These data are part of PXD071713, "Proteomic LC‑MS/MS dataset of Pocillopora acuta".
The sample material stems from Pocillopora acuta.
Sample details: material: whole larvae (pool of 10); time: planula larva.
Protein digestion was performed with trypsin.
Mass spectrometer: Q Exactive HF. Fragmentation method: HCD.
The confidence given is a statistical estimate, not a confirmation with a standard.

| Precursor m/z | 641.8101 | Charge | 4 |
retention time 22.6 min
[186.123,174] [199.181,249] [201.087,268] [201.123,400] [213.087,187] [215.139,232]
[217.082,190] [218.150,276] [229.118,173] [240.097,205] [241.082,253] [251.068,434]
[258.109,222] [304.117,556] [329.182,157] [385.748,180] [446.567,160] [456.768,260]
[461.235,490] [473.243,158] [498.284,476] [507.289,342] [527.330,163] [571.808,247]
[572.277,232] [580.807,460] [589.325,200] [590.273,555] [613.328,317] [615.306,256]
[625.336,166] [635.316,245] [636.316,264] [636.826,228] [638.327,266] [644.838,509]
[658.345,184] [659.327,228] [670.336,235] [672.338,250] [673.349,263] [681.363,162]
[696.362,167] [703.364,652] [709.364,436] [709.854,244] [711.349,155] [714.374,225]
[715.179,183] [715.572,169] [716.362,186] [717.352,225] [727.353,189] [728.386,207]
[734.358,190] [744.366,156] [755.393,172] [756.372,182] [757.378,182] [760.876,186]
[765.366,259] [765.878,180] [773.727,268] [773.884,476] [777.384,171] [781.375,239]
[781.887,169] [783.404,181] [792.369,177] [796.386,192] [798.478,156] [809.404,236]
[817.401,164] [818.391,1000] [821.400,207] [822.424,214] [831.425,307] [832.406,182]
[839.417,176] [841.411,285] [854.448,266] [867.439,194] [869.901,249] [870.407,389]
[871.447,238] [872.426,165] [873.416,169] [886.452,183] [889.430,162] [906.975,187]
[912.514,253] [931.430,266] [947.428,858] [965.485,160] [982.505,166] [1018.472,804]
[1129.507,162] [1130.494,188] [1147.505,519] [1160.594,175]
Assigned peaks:
201.087  internal EA
201.123  y2-NH3
215.139  internal TI
218.150  y2
229.118  internal DL
240.097  internal QE-H2O
258.109  internal QE
329.182  y3-H2O
456.768  b8++
461.235  y4
473.243  b12+++
498.284  b9-H2O++
507.289  b9++
527.330  b4
571.808  b10-H2O++
572.277  y5-H2O
580.807  b10++
590.273  y5
636.316  b11-NH3++
644.838  b11++
703.364  y6
709.364  b12++
765.366  b13-NH3++
773.884  b13++
798.478  b7
809.404  b14++
818.391  y7
912.514  b8
931.430  b16++
947.428  y8
1018.472  y9
1129.507  y10-H2O
1130.494  y10-NH3
1147.505  y10
1160.594  b10
Shortlist:
#1 RKLEGTINTM[Oxidation]QEEAEDLENEAK | very high, 99%
Mods: oxidation on M10
Elemental formula: C104H174N30O43S
Theoretical neutral mass: 2563.2072 Da
Mass error: +1.6 ppm
Intensity explained: 47%
Cleavages seen: 14 of 21
Order not fixed by the main ion series: R1-E4, G5-I7, N19-E20, A21-K22